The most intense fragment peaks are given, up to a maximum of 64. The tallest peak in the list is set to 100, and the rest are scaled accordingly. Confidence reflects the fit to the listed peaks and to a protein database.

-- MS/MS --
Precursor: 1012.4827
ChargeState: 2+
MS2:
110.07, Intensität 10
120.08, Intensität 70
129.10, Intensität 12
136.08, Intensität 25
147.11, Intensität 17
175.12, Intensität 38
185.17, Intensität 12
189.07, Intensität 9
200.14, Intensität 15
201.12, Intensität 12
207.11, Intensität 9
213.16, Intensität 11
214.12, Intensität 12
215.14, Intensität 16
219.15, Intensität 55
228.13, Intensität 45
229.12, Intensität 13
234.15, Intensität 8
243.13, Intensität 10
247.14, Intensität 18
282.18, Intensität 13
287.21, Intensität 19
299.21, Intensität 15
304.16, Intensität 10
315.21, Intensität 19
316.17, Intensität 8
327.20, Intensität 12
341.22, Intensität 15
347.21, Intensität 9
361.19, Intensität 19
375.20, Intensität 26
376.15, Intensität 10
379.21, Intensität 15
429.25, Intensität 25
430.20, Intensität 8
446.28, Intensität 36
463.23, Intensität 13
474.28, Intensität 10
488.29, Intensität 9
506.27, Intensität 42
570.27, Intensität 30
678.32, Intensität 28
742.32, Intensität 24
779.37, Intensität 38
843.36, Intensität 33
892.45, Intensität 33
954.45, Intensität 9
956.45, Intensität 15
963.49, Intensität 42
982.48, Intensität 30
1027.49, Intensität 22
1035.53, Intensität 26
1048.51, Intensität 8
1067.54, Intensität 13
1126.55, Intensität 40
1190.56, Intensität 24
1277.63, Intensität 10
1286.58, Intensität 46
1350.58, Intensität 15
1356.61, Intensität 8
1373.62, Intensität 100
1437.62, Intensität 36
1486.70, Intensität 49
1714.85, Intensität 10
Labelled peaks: 175.12 -> y1 +R | 570.27 -> y4 +TM(+15.99)F | 742.32 -> y6 +GD | 843.36 -> y7 +T | 956.45 -> y8 +L | 1027.49 -> y9 +A | 1190.56 -> y10 +Y | 1350.58 -> y11 +C(+57.02) | 1437.62 -> y12 +S | 247.14 -> b2 +FV | 304.16 -> b3 +G | 361.19 -> b4 +G | 506.27 -> y4-CH4SO | 678.32 -> y6-CH4SO | 779.37 -> y7-CH4SO | 892.45 -> y8-CH4SO | 963.49 -> y9-CH4SO | 1126.55 -> y10-CH4SO | 1286.58 -> y11-CH4SO | 1373.62 -> y12-CH4SO | 1486.70 -> y13-CH4SO | 219.15 -> a2 | 214.12 -> VGG internal | 228.13 -> GGL internal | 327.20 -> VGGL internal | 341.22 -> GGLL internal | 120.08 -> immonium F | 136.08 -> immonium Y
Suggested sequence: FVGGLLSC(+57.02)YALTGDTM(+15.99)FR
Reliability: 0.99
Modifications: carbamidomethylation on C8 and oxidation on M16
Chemical formula: C90H138N22O27S2
Theoretical neutral mass: 2022.9543 Da
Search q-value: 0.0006
Neutral mass: 2022.951 Da
Order not shown by the fragments: F1-V2, G13-D14, T15-F17

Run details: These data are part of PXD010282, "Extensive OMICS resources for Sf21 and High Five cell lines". The study's record names Spodoptera frugiperda and Trichoplusia ni. Conditions of this sample: strain: Sf21; material: cells; extract: tryptic peptides, high pH reversed-phase prefractionated; method: MaxQuant Andromeda peak list, HCD FTMS. Digestion of the proteins employed trypsin. Fragment m/z values are singly charged equivalents where a charge could be assigned, and as recorded otherwise.